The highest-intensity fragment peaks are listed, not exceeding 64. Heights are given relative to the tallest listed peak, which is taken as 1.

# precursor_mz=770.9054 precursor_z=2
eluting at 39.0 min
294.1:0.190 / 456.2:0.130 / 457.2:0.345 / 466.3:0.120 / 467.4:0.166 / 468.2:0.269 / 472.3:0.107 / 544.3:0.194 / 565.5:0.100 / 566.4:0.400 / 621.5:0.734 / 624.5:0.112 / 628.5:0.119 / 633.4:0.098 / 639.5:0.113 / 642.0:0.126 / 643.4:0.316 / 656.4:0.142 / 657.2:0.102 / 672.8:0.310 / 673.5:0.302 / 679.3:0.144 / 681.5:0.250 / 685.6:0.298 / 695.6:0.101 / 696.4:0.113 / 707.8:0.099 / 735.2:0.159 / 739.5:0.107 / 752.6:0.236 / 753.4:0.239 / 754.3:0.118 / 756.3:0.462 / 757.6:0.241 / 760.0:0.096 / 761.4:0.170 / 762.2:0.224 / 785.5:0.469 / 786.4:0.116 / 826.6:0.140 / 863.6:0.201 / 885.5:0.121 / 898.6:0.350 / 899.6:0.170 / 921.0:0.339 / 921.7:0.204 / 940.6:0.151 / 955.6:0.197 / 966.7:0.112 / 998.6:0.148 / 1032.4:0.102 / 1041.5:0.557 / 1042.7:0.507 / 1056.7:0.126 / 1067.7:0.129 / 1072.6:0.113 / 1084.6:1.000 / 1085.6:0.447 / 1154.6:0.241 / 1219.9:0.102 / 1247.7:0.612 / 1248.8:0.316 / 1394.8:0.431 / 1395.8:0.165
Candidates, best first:
1. LADRSLELGEYFK (99%)
Monoisotopic mass: 1539.7933 Da; Precursor error: +1.9 ppm; Intensity explained: 49%; Source protein: Ornithine aminotransferase (rocD, P38021); Position in protein: 311-323; Organism: Bacillus subtilis; Order not fixed by the main ion series: L1-D3
Identified fragments: 1084.6 b10 | 621.5 y10^2+ | 1247.7 b11 | 785.5 b7 | 756.3 y6 | 1085.6 y9 | 1394.8 b12 | 898.6 b8 | 457.2 y3 | 1248.8 b11 13C | 643.4 y5 | 762.2 precursor-H2O^2+ | 955.6 b9 | 294.1 y2 | 899.6 b8 13C | 1395.8 b12 13C | 998.6 y8 | 656.4 b6 | 456.2 b4 | 1056.7 a10 | 885.5 y7 | 786.4 b7 13C | 639.5 b6-NH3 | 624.5 b11^2+

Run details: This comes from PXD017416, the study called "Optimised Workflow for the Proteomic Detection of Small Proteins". The sample was taken from Bacillus subtilis subsp. subtilis str. 168. Recorded for this sample: strain: 168 trp+; material: cells (intracellular proteins); extract: Lys-C digest; method: LTQ Orbitrap Elite, CID. Ion dissociation was performed by CID. Fragment masses are of low resolution, good to about 0.5 m/z.